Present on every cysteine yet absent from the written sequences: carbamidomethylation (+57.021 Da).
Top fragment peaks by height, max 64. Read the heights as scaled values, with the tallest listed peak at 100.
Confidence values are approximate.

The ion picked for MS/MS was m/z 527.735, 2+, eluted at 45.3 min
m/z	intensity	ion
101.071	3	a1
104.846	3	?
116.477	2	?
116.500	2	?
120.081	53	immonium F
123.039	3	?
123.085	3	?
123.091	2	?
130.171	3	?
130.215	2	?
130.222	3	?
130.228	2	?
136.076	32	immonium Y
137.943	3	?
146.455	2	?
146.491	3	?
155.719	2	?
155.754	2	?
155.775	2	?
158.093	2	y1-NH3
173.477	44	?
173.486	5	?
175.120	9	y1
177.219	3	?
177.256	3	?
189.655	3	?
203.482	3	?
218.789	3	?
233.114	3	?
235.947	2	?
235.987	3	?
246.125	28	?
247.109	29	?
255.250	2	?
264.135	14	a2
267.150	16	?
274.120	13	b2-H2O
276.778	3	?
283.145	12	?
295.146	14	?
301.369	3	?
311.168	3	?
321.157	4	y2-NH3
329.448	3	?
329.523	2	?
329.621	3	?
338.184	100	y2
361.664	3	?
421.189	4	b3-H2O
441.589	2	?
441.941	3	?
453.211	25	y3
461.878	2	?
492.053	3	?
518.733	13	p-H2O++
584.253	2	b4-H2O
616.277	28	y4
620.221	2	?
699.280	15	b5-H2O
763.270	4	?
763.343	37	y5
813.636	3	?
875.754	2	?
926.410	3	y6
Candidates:
#1 QYFYDYR (confident, 99%)
Modifications: none | Theoretical neutral mass: 1053.4556 Da | Explained intensity: 59% | Bond coverage: 6 of 6 | From protein: Glucose-1-phosphate cytidylyl-transferase (DVU_0072, Q72FZ1) | Location: 62-68 | Organism: Nitratidesulfovibrio vulgaris

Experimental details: Species of origin: Nitratidesulfovibrio vulgaris str. Hildenborough. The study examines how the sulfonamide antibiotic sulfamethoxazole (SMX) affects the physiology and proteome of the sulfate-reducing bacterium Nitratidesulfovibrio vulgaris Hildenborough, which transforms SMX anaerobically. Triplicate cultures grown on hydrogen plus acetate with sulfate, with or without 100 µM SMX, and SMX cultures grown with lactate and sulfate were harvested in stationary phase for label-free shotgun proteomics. Recorded for this sample: strain: Hildenborough DSM 644; material: whole cell pellet; treatment: no sulfamethoxazole; dose: 0 µM; medium: hydrogen, acetate, sulfate; time: day 31, late stationary phase; extract: tryptic digest of crude extract. Proteolysis was carried out with trypsin. The instrument in this experiment was Orbitrap Fusion; ions were fragmented by HCD.